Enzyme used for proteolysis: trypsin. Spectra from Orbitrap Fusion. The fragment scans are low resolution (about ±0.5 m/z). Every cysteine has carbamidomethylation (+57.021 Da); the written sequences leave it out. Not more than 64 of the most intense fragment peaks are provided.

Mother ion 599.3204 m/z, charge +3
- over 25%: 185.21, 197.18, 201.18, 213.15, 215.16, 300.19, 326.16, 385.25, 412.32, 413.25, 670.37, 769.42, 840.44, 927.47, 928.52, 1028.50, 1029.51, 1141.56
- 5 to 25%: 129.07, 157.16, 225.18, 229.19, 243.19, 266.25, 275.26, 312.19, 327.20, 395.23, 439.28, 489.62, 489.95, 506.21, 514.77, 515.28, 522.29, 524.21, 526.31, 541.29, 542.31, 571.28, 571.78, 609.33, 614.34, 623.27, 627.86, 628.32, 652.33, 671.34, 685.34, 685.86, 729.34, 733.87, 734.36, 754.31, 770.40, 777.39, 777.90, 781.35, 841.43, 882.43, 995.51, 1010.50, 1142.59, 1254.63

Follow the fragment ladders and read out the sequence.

The neutral mass is 1794.939 Da for the 3+ precursor at m/z 599.3204.

The y series is read from the C-terminus and starts from water plus a proton (19.018):
y2 275.26: +256.24 = tentatively K/Q + K/Q
y3 412.32: +137.06 = H
y4 541.29: +128.97 = E
y5 670.37: +129.08 = E
y6 769.42: +99.05 = V
y7 840.44: +71.02 = A
y8 927.47: +87.03 = S
y9 1028.50: +101.03 = T
y10 1141.56: +113.06 = L/I
y11 1254.63: +113.07 = L/I
The gap from the last y ion to the whole peptide (MH+) is 541.32, which corresponds to a gap, left open

What the steps support is (541.32 Da)LLTSAVEEH(256.24 Da); they leave the rest open. Leu and Ile weigh the same, so both are written L.

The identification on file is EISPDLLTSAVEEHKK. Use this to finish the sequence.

The gap of 541.32 is EISPD, calculated 541.238.
The gap of 256.24 is KK, calculated 256.190.
The peptide's calculated mass is 1794.936 Da.

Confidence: 99%
Fragment annotation: 129.07 (y(1)-H2O); 215.16 (a(2)); 225.18 (b(2)-H2O); 243.19 (b(2)); 275.26 (y(2)); 312.19 (b(3)-H2O); 395.23 (y(3)-NH3); 412.32 (y(3)); 489.62 (y(13)+++); 524.21 (b(5)-H2O or y(4)-NH3); 541.29 (y(4)); 571.28 (y(10)++); 627.86 (y(11)++); 652.33 (y(5)-H2O); 670.37 (y(5)); 671.34 (y(5) M+1); 685.34 (y(12)++); 734.36 (y(13)++); 769.42 (y(6)); 770.40 (y(6) M+1); 777.90 (y(14)++); 840.44 (y(7)); 841.43 (y(7) M+1); 927.47 (y(8)); 928.52 (y(8) M+1); 1010.50 (y(9)-H2O); 1028.50 (y(9)); 1029.51 (y(9) M+1); 1141.56 (y(10)); 1142.59 (y(10) M+1); 1254.63 (y(11))